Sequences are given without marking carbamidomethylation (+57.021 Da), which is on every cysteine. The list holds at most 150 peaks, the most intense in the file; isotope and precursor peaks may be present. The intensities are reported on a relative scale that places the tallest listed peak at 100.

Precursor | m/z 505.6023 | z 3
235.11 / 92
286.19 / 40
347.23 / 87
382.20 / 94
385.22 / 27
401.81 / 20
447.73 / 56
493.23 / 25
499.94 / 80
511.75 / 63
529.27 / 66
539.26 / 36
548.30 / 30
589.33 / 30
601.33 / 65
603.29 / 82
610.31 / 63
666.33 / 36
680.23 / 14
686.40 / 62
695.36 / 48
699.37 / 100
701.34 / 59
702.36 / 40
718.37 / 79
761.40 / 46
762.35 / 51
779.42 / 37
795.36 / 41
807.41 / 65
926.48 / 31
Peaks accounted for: y3 = 347.23, y5 = 589.33, y6 = 718.37, b8 = 926.48, y6-17 = 701.34, b7-18 = 779.42, b9-18^2 = 511.75, precursor-17^3 = 499.94
Top candidate: HIKDGFVENQLSK
Estimated confidence: 90%
PTMs: none
Chemical formula: C67H107N19O21
Precursor error: -2.5 ppm
Cleavages seen: 3 of 12
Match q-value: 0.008

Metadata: Species of origin: Flavobacterium johnsoniae. The sample: medium: CYE medium. Peptides were produced with trypsin as the protease. Instrument | timsTOF Pro.